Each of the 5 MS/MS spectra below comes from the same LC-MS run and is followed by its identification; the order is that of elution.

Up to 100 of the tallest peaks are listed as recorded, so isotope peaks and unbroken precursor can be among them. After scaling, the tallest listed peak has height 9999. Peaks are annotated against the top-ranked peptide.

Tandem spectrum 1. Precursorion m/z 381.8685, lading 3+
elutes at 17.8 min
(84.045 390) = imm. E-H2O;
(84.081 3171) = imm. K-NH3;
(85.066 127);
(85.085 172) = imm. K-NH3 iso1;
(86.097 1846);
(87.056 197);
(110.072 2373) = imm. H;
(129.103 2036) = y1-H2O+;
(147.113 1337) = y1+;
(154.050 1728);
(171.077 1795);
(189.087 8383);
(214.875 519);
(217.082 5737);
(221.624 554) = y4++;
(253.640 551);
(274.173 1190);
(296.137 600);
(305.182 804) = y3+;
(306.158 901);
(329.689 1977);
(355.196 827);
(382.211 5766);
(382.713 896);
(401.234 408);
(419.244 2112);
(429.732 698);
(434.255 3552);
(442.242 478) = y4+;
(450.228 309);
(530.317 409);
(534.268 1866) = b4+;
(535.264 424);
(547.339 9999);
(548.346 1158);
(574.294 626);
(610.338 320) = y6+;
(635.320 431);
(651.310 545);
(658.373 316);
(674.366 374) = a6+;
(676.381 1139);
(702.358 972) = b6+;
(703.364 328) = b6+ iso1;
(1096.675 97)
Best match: TREFPAHSAK (strong)
Elemental formula: C50H78N16O15
Monoisotopic mass: 1142.5833 Da
Mass error: +0.4 ppm
Source protein: THO complex subunit 3 (Thoc3, Q8VE80)
Species: Mus musculus

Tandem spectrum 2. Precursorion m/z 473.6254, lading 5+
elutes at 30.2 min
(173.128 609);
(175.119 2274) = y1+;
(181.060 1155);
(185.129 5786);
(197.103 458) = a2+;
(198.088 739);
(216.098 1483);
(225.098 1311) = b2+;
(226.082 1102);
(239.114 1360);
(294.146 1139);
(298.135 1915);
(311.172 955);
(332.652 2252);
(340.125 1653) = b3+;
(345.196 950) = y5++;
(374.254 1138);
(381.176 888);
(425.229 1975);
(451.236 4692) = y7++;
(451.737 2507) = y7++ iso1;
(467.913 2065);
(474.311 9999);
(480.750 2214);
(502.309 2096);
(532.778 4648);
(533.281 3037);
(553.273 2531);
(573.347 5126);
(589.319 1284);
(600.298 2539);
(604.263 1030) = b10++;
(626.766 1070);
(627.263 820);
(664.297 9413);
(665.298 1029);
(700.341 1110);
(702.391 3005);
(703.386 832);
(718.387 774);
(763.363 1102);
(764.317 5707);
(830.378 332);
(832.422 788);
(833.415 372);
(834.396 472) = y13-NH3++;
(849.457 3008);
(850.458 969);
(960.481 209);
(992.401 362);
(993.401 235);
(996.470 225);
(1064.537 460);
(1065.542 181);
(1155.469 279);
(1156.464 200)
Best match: HSDPWGRQDQQQPDRPFNR (strong)
Elemental formula: C100H146N36O32
Monoisotopic mass: 2363.0904 Da
Mass error: +0.1 ppm
Source protein: PHD finger protein 3 (Phf3, B2RQG2)
Species: Mus musculus
Probable second peptide in the scan: QNLSQFEAQARK (3+, m/z 473.92): y3+ = 374.25 | y4+ = 502.31 | y5+ = 573.35 | y6+ = 702.39 | y7+ = 849.46

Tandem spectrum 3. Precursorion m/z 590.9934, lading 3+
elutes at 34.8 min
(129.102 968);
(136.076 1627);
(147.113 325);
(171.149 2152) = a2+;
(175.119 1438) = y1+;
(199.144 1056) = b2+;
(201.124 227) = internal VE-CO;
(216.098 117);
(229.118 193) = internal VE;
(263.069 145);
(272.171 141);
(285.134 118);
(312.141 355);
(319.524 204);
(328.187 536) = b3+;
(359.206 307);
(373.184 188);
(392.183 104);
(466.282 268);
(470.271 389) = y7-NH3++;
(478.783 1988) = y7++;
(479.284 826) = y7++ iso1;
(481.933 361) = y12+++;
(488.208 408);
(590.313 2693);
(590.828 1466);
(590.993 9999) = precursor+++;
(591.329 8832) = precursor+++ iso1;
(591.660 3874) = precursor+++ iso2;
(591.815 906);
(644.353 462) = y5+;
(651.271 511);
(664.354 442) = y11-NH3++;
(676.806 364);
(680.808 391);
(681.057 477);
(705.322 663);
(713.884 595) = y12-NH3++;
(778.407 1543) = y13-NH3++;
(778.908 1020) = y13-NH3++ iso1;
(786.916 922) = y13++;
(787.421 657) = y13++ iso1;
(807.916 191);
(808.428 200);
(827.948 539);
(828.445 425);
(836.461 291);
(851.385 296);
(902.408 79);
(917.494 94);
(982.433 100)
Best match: VVEVSSVDRRPMLQR (strong)
Elemental formula: C74H131N25O23S
Monoisotopic mass: 1769.9570 Da
Mass error: +0.8 ppm
Source protein: Guanine nucleotide-binding protein-like 3-like protein (Gnl3l, Q6PGG6)
Species: Mus musculus

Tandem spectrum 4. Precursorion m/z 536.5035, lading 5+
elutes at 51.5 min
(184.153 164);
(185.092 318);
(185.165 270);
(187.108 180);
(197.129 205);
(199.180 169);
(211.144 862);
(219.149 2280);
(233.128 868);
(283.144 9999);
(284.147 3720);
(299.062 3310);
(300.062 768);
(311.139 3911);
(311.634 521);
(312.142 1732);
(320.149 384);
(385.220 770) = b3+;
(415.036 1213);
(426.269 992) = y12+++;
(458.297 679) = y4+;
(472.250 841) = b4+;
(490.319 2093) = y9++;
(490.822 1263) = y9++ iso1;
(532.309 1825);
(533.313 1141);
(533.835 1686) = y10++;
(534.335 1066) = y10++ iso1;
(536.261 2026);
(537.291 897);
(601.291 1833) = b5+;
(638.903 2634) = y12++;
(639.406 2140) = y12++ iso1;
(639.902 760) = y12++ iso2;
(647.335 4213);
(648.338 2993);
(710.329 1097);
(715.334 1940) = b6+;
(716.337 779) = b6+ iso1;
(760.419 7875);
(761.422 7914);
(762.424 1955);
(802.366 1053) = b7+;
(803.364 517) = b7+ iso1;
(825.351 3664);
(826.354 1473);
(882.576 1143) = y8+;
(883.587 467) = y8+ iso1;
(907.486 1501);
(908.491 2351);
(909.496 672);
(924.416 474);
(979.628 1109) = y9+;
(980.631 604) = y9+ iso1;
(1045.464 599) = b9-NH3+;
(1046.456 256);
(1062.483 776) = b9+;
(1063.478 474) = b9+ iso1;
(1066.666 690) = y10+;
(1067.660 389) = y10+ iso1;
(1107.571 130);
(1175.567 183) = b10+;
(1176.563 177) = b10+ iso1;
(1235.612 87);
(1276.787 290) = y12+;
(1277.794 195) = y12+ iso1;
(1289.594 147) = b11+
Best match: RLDSENSPYLNLPISPPAKKPLTK (very strong)
Elemental formula: C121H200N32O36
Monoisotopic mass: 2677.4803 Da
Mass error: +0.3 ppm
Source protein: Steroid hormone receptor ERR2 (Esrrb, Q61539)
Species: Mus musculus
Probable second peptide in the scan: YFIDSANLK (2+, m/z 535.78): b2+ = 311.14 | y5+ = 532.31 | y6+ = 647.34 | y7+ = 760.42 | y8+ = 907.49

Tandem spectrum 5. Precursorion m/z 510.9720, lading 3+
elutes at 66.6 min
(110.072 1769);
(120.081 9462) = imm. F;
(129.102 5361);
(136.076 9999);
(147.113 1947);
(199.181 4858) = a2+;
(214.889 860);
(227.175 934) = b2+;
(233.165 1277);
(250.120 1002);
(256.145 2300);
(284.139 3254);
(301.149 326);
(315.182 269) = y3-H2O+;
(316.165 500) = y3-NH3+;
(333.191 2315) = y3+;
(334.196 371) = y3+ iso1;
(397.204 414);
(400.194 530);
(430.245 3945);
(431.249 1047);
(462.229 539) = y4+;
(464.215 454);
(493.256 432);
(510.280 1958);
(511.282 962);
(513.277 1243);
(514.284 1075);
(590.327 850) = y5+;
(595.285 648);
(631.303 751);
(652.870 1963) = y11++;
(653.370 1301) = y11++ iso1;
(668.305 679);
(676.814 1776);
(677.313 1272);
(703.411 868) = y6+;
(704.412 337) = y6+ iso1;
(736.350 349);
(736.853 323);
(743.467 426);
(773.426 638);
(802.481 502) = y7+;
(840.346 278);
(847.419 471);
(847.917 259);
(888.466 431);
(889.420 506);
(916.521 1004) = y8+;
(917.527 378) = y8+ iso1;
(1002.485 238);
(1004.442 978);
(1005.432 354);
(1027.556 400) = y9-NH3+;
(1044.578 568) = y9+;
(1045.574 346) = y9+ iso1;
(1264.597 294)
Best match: LIFLQNVIKEASR (very strong)
Elemental formula: C70H119N19O19
Monoisotopic mass: 1529.8930 Da
Mass error: +0.8 ppm
Source protein: Integrator complex subunit 6 (Ints6, Q6PCM2)
Species: Mus musculus

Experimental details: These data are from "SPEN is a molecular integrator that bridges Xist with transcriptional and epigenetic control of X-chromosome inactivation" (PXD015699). Sample source (organism): Mus musculus. The study asks how the Xist-binding protein SPEN mediates gene silencing during X-chromosome loss of activity in mouse embryos and embryonic stem cells. Proteomics after GFP-trap pull-down from nuclear extracts was used to identify protein partners of SPEN's SPOC domain. Recorded for this sample: material: nuclear extract; extract: GFP-trap immunoprecipitate. Proteins were cut into peptides with trypsin. The measurements used Q Exactive HF-X as the mass spectrometer and HCD for fragmentation.